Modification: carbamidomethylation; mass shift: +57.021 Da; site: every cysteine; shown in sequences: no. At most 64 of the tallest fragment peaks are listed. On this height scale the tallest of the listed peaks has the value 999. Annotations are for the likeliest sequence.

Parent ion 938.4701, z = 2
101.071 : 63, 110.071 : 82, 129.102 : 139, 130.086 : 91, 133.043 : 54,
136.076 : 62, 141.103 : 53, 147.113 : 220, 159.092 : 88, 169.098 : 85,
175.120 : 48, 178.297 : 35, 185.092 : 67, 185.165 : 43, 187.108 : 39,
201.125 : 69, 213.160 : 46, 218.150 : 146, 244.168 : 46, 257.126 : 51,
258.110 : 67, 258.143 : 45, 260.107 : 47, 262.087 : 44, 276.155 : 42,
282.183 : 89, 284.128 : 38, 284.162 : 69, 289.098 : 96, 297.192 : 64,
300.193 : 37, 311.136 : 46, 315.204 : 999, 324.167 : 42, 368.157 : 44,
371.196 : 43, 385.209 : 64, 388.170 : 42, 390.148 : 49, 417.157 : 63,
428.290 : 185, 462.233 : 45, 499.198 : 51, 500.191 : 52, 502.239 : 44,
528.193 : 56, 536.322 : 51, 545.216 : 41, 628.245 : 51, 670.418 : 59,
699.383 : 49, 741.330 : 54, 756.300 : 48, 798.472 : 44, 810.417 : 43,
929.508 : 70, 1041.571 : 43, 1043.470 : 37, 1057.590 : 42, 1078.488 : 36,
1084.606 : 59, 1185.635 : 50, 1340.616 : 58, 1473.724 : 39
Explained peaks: 147.113 (y1), 218.150 (y2), 315.204 (y3), 428.290 (y4), 670.418 (y6), 798.472 (y7), 929.508 (y8), 1057.590 (y9), 1185.635 (y10), 1473.724 (y12), 201.125 (b2), 129.102 (y1-H2O), 130.086 (y1-NH3), 297.192 (y3-H2O), 284.162 (b3-H2O), 385.209 (b4-H2O), 141.103 (int. PA-CO), 169.098 (int. PA), 257.126 (int. QQ), 258.110 (int. QE), 260.107 (int. QM), 262.087 (int. TC), 282.183 (int. LPA), 289.098 (int. CQ), 371.196 (int. QEL), 390.148 (int. TCQ), 417.157 (int. CQQ), 502.239 (int. MQEL), 545.216 (int. CQQQ), 101.071 (immonium Q), 133.043 (immonium C(cam))
Rank 1: LSTTCQQQMQELLPAK (99%)
PTMs: only the fixed ones
Elemental formula: C78H134N22O27S2
Theoretical neutral mass: 1874.9230 Da
Explained intensity: 67%
Protein: Complement factor B (CFB, A0A6J2DV32)
Species: Zalophus californianus
Neutral mass: 1874.926 Da
Termini: one end was not made by the enzyme
Residues whose order the peaks leave open: L1-S2, C5-Q6, E11-L12

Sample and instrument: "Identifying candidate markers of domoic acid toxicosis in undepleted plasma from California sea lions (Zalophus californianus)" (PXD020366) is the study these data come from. Sample source (organism): Zalophus californianus. Plasma diluted, reduced (DTT), alkylated (chloroacetamide), LysC/trypsin digested, C18 spin-column cleanup; nanoLC C18 65 min gradient on Orbitrap Fusion Lumos, positive mode, data-dependent HCD, high-resolution MS1 and MS2, label-free MS1 quantification. Sample details: material: plasma, undepleted. The digest was prepared with trypsin. For these measurements the instrument was Orbitrap Fusion Lumos.